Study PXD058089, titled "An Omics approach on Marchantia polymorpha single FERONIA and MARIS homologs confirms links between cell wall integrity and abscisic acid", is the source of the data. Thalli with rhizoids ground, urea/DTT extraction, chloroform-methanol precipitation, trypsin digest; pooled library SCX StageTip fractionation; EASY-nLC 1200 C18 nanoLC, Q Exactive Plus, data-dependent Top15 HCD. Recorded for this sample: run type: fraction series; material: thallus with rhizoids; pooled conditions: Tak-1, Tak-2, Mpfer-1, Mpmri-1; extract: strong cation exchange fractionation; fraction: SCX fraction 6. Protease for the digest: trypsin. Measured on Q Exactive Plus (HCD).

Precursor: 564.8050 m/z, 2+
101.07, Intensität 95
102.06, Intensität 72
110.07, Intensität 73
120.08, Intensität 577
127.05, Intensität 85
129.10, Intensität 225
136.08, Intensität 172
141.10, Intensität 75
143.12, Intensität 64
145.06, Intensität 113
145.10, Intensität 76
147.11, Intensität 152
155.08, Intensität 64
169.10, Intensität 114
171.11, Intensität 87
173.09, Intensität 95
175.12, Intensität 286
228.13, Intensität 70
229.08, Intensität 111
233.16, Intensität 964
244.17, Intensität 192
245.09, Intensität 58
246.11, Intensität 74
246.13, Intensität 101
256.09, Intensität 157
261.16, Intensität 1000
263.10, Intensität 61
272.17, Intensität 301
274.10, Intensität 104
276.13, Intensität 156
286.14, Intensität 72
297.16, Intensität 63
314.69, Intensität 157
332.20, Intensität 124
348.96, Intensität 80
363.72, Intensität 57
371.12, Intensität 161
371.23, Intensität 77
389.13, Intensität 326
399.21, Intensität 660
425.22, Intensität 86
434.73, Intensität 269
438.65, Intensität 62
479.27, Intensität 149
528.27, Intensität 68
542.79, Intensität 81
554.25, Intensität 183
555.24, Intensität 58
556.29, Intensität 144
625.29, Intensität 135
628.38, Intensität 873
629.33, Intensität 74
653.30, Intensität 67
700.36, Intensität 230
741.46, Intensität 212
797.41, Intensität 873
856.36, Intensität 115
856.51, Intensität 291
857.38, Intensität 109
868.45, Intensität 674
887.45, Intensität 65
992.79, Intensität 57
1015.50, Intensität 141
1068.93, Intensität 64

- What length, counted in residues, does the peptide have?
  The peptide is 10 residues long.

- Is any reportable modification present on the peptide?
  None to report.

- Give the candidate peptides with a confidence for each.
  {"IFAPAQQEPK": "99%"}

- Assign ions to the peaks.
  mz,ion
101.07,immonium Q
102.06,immonium E
120.08,immonium F
129.10,y1-H2O
141.10,int AP-CO
147.11,y1
169.10,int AP
233.16,a2
244.17,y2
261.16,b2
297.16,int PAQ
332.20,b3
399.21,y7++
425.22,int PAQQ
434.73,y8++
554.25,int PAQQE
556.29,prec-NH3++
629.33,y5
700.36,y6
797.41,y7
868.45,y8

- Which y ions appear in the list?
  y1, y2, y5, y6, y7 and y8.

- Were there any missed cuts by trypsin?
  None.